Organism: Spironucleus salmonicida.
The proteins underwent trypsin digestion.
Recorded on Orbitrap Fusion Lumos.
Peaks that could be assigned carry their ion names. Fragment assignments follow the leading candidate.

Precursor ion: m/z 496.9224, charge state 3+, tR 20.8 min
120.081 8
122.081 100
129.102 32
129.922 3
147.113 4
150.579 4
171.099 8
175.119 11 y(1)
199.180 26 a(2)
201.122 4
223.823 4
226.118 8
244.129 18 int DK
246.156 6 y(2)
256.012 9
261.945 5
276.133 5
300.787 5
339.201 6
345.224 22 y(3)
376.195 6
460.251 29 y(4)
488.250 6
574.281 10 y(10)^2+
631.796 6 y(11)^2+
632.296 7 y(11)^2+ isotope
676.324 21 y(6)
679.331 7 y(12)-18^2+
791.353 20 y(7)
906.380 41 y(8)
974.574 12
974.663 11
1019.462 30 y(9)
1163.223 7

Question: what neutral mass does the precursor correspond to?
1487.745 Da, from (m/z − 1.00728) × 3.

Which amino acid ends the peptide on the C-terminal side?
R (arginine).

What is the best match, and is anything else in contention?
ILDKIDDSEDVAR, probability 0.99

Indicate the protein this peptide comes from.
Uncharacterized protein (SS50377_17362, V6LQM6), residues 581 to 593.

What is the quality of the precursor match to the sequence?
We calculate m/z 496.9229, so the error is -0.9 ppm.

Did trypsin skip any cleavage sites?
1 missed: after K4.

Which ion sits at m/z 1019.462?
m/z 1019.462, ion y(9), the last 9 residues (IDDSEDVAR), charge 1+.